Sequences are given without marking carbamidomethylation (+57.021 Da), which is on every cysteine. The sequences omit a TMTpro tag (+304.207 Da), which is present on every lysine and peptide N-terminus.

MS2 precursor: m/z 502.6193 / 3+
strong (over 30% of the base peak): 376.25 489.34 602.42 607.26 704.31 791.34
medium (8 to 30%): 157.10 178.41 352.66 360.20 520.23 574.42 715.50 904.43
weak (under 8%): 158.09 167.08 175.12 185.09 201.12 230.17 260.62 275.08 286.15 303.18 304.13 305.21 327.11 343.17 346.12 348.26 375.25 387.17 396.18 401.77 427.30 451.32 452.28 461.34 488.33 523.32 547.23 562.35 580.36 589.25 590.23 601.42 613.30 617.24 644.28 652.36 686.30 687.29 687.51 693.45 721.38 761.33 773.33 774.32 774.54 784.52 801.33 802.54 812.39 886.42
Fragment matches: y1 +R 175.12; y3 +GA 303.18; y4 +G 360.20; y5 +C 520.23; y5++ 260.62; y6 +S 607.26; y6++ 304.13; y7 +P 704.31; y7++ 352.66; y8 +S 791.34; y8++ 396.18; y9 +L 904.43; b1 +A 376.25; b2 +L 489.34; b3 +L 602.42; b4 +L 715.50; b5 +S 802.54; y1-NH3 158.09; y3-NH3 286.15; y4-NH3 343.17; y6-H2O 589.25; y6-NH3 590.23; y7-H2O 686.30; y7-NH3 687.29; y8-H2O 773.33; y8-NH3 774.32; y8-H2O++ 387.17; y9-H2O 886.42; b5-H2O 784.52; a1 348.26; a2 461.34; a3 574.42; a4 687.51; a5 774.54; internal SP-CO 157.10; internal SP-H2O 167.08; internal SP 185.09; internal LS 201.12; internal CGG 275.08; internal CGGA 346.12; intact tag 305.21
Assignment: ALLLSPSCGGAR (confidence 99%)
Modifications: only the fixed ones
Elemental formula: C58[13C]7H113N17[15N]2O19S
Calculated mass: 1504.8356 Da
Precursor mass error: +0.3 ppm
Matched intensity: 88%
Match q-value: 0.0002
Protein match: Insulinoma-associated protein 1 (INSM1, Q01101)
Residues: 29-40
Neutral mass: 1504.836 Da
Order not shown by the fragments: G10-A11

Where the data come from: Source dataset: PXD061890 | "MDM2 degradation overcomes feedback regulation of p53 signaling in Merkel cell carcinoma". The material is from Homo sapiens. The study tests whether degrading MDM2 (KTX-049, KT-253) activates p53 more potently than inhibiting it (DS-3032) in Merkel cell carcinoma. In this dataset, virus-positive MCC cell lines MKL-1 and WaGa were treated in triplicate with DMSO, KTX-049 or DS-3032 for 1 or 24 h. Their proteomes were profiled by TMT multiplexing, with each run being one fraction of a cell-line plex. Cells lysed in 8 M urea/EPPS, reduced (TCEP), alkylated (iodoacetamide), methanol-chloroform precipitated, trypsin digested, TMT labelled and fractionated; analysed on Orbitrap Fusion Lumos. The digest was prepared with trypsin. Setup: Orbitrap Fusion Lumos, HCD.